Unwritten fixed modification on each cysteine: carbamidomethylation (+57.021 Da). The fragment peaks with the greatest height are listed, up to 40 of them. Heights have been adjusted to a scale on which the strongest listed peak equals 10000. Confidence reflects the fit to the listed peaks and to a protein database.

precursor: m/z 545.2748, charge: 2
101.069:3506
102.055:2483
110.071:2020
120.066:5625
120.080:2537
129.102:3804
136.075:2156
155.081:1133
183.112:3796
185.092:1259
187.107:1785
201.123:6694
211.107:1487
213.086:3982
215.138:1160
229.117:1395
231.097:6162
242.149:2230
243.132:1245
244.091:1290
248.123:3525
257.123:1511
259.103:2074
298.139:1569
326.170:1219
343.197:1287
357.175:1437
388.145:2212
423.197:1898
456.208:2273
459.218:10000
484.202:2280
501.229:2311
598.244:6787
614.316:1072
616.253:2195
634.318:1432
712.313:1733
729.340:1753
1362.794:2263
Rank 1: EVSGNELIQT
Chance of being right: 0.98
Calculated mass: 1088.5350 Da | Intensity explained: 53% | Backbone bonds with an ion: 5 of 9 | Stretches of unproven order: E1-V2, S3-E6
Explained peaks: 120.066 = y1+; 248.123 = y2+; 229.117 = b2+; 616.253 = b6+; 729.340 = b7+; 231.097 = y2-NH3+; 343.197 = y3-H2O+; 211.107 = b2-H2O+; 298.139 = b3-H2O+; 598.244 = b6-H2O+; 712.313 = b7-NH3+; 102.055 = a1+; 201.123 = a2+; 187.107 = VS internal; 215.138 = EL-CO internal; 242.149 = IQ internal; 243.132 = EL internal; 244.091 = NE internal; 259.103 = SGN internal; 357.175 = NEL internal; 388.145 = SGNE internal

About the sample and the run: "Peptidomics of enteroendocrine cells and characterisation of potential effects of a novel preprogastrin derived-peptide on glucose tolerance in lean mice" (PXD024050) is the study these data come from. The sample analysed here came from Mus musculus. No protease step here; the peptides were measured undigested. The measurements were made on Q Exactive.